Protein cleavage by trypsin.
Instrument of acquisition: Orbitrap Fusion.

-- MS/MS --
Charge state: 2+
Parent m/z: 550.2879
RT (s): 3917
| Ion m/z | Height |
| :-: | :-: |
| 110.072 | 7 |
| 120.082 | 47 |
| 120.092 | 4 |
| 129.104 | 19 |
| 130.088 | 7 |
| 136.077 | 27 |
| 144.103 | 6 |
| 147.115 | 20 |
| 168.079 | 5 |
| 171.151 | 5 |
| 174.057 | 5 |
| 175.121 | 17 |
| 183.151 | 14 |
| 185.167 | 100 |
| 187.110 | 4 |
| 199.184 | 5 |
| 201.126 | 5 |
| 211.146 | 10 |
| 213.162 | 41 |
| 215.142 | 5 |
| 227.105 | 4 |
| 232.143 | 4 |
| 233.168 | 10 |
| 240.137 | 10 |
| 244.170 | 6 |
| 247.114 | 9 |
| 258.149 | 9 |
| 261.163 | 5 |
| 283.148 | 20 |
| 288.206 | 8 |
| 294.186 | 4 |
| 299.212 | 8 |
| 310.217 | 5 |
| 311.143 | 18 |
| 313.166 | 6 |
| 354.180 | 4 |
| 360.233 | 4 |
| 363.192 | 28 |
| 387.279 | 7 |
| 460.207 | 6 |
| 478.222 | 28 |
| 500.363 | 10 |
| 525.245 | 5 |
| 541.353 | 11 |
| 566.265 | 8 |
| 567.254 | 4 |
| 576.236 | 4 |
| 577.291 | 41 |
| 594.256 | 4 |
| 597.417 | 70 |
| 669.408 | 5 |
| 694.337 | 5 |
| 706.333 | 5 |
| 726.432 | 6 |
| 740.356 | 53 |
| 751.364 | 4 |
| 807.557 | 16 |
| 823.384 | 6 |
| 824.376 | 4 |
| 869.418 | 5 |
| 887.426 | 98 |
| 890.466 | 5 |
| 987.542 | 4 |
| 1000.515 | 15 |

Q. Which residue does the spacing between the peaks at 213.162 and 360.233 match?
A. Difference 147.071, in line with phenylalanine (F) (residue mass 147.068).

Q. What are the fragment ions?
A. {"y1": 147.115, "y3": 363.192, "y4": 478.222, "y5": 577.291, "y6": 740.356, "y7": 887.426, "y8": 1000.515, "b2": 213.162, "b3": 360.233, "y1-H2O": 129.104, "y1-NH3": 130.088, "y2-H2O": 258.149, "y4-H2O": 460.207, "y7-H2O": 869.418, "a2": 185.167, "internal LF-CO": 233.168, "internal LF": 261.163, "internal FY-CO": 283.148, "internal FY": 311.143, "internal FYVD": 525.245, "Imm-F": 120.082, "Imm-Y": 136.077}

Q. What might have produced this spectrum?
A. VLFYVDSEK (very high)

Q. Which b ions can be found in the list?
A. b2 and b3.

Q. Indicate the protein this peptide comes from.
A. Complement component C7 (C7, Q9TUQ3), residues 315 to 323 (shared; other genes: 35).

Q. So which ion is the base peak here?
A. For m/z 185.167, the assignment is a2: the first 2 residues (VL), charge 1+, minus CO.

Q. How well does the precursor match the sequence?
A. Calculated m/z 550.2871 implies an error of +1.4 ppm.